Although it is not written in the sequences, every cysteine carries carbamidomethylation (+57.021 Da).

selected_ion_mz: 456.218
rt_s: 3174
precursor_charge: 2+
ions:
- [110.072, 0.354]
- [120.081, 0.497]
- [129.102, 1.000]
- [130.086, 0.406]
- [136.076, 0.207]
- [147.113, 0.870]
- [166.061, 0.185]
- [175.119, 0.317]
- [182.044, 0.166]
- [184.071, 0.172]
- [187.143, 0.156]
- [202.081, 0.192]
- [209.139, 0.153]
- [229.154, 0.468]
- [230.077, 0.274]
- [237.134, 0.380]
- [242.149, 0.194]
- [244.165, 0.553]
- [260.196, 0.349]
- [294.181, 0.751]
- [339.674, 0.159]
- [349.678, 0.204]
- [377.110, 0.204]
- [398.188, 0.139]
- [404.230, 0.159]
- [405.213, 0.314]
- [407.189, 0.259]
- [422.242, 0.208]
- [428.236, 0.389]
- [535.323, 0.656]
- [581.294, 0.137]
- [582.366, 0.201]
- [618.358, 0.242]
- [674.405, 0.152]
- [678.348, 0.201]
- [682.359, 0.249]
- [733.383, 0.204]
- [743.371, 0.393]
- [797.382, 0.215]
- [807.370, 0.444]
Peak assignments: 147.113 (y1 +K), 294.181 (y2 +F), 422.242 (y3 +Q), 535.323 (y4 +L), 682.359 (y5 +M[+15.9949]), 797.382 (y6 +D), 230.077 (b2 +ND), 377.110 (b3 +M[+15.9949]), 129.102 (y1-H2O), 130.086 (y1-NH3), 404.230 (y3-H2O), 405.213 (y3-NH3), 618.358 (y5-CH4SO), 733.383 (y6-CH4SO), 202.081 (a2), 120.081 (imm F)
Leading candidate: NDM[+15.9949]LQFK
How sure: high, 99%
Alternatives: nothing close
Modifications: oxidation on M3
Molecular formula: C39H62N10O13S
Bonds covered: 6 of 6
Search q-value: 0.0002
Source protein: Sucrase-isomaltase, intestinal (Sis, F8VQM5)
Organism: Mus musculus
Neutral mass: 910.421 Da

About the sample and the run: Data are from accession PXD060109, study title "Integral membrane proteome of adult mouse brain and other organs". The sample originates from Mus musculus. The sample: genotype: wild type; material: intestine; extract: integral membrane fraction (carbonate-extracted); time: adult. The sample was digested using trypsin.